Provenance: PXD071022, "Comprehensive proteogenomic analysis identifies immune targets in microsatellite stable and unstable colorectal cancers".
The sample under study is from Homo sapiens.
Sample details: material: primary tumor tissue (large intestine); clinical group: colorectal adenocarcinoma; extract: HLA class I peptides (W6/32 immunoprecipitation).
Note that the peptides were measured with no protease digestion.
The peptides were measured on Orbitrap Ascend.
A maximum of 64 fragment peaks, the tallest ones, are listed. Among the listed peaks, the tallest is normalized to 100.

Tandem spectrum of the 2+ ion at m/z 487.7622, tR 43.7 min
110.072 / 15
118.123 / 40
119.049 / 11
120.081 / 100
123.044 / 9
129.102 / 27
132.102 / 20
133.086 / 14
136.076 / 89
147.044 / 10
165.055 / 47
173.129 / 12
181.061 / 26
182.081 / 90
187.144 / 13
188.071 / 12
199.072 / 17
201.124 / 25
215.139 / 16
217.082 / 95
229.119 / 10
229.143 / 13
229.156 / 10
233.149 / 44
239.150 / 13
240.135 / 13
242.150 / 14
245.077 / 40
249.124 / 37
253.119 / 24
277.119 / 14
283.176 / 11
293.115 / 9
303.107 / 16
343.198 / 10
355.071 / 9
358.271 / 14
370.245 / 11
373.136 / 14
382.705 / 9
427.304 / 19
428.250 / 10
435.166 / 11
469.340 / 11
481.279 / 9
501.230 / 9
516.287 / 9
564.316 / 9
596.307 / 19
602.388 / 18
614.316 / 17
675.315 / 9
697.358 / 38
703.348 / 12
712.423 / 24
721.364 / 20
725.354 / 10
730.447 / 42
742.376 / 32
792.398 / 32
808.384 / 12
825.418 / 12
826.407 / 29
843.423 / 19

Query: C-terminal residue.
Residue: leucine or isoleucine (L/I).

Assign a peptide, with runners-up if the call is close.
DEQKLQTL
Certainty: 0.99

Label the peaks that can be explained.
217.082  a2
233.149  y2
730.447  y6
245.077  b2
742.376  b6
132.102  y1
843.423  b7
596.307  b5-H2O
602.388  y5
614.316  b5
215.139  y2-H2O
373.136  b3
825.418  b7-H2O
370.245  int. QKL
725.354  b6-NH3
343.198  y3-H2O
501.230  b4

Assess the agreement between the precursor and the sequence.
The error is +1.9 ppm, given a calculated m/z of 487.7613.

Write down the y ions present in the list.
y1, y2, y5 and y6.

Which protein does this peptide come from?
EH domain-binding protein 1 (EHBP1, Q8NDI1), residues 719 to 726.

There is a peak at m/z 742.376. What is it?
At m/z 742.376 the ion is b6, which denotes the first 6 residues (DEQKLQ), charge 1+.